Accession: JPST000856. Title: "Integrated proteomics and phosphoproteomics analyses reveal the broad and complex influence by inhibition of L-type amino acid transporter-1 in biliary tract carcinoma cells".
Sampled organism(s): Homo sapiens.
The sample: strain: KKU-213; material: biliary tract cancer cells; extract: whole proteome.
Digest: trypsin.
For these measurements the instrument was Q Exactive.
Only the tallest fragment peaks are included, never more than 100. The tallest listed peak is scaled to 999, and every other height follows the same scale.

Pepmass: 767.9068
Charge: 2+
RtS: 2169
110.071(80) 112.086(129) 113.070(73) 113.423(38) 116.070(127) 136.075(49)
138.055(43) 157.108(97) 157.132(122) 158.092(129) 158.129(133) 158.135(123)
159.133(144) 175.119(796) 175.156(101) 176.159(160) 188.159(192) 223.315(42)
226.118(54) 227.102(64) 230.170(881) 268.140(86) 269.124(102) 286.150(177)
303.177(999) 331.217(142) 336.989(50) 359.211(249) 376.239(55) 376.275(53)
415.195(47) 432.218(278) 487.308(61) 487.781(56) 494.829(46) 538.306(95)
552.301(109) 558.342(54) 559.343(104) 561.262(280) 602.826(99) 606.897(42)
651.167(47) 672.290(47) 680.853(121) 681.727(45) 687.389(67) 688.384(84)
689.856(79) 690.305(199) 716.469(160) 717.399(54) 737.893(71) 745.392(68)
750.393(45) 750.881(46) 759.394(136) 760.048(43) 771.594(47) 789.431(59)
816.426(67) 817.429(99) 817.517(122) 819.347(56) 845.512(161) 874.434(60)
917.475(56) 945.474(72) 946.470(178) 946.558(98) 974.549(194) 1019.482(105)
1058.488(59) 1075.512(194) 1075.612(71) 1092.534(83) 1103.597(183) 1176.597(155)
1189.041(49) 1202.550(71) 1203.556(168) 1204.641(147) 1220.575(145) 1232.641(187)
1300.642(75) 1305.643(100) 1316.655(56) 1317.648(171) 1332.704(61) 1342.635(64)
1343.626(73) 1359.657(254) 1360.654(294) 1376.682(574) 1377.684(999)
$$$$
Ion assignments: 303.177 [y(2)], 230.170 [intact tag], 175.119 [y(1)], 561.262 [y(4)], 432.218 [y(3)], 359.211 [b(1)], 690.305 [y(5)], 974.549 [b(4)], 1232.641 [b(6)], 1103.597 [b(5)], 286.150 [y(2)-NH3], 845.512 [b(3)], 716.469 [b(2)], 1176.597 [y(7)], 1204.641 [a(6)], 331.217 [a(1)], 759.394 [parent-NH3++], 112.086 [immonium R-NH3], 158.092 [y(1)-NH3], 817.517 [a(3)], 680.853 [b(7)++], 552.301 [b(5)++], 946.558 [a(4)], 157.108 [y(1)-H2O], 745.392 [int K[+229.1629]EEE], 819.347 [y(6)], 487.781 [b(4)++], 415.195 [y(3)-NH3], 672.290 [y(5)-H2O]
Proposed peptide: [+229.1629]-EK[+229.1629]EEEEQR - 0.99
Molecular formula: C58[13C]8H109N15[15N]2O24 | Calculated monoisotopic mass: 1533.8040 Da | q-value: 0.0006 | Source protein: Eukaryotic translation initiation factor 3 subunit A (EIF3A, Q14152) | Position in protein: 809-816 | Observed mass: 1533.799 Da | Order taken from the database: none